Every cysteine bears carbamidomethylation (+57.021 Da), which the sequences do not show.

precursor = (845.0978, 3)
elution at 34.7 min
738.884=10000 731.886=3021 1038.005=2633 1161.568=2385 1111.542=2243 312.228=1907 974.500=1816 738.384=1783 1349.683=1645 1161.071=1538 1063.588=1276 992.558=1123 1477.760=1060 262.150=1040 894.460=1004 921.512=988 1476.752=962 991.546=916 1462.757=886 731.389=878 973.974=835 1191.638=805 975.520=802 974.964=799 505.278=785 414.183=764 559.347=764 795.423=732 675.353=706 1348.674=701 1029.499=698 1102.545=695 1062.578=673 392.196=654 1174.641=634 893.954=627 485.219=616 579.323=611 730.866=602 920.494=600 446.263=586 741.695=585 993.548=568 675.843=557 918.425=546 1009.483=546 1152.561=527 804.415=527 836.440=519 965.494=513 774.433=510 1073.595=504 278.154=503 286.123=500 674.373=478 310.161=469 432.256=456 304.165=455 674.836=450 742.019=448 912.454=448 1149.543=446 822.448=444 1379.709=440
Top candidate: IVVFGACTGTDTHTVGIDAILNMK
Confidence in the match: 0.99
Modified residues: only the fixed ones | Error: -0.0 ppm | Observed mass: 2532.272 Da | Residues whose order the peaks leave open: I1-V2, T8-H13, V15-I17, D18-I20, M23-K24
Peaks accounted for: 1038.005 is y20(2+); 1161.568 is y22(2+) isotope; 1111.542 is y21(2+); 312.228 is b3; 1161.071 is y22(2+); 894.460 is y17(2+) isotope; 973.974 is y18(2+); 505.278 is y4; 1029.499 is y20-NH3(2+); 1102.545 is y21-H2O(2+); 392.196 is y3; 1174.641 is y11; 893.954 is y17(2+); 579.323 is y11-NH3(2+); 1009.483 is y19(2+); 1152.561 is y22-NH3(2+); 804.415 is y7; 1073.595 is y10; 278.154 is y2; 304.165 is int. VFG
Probable second peptide in the scan: VLPGMQAAFVDIGLEK (2+, m/z 844.46): 446.263 is y4; 559.347 is y5; 674.373 is y6; 991.546 is y9; 1062.578 is y10

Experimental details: The sample is from Myxococcus xanthus. Conditions of this sample: material: cells; treatment: biotin 100 µM and cephalexin 35 µg/ml; time: 4 h; medium: 1% CTT liquid medium; extract: streptavidin enrichment of biotinylated proteins, on-bead tryptic digest. The protease here was trypsin. The peptide ions were fragmented by HCD; the mass spectrometer was Orbitrap Exploris 480.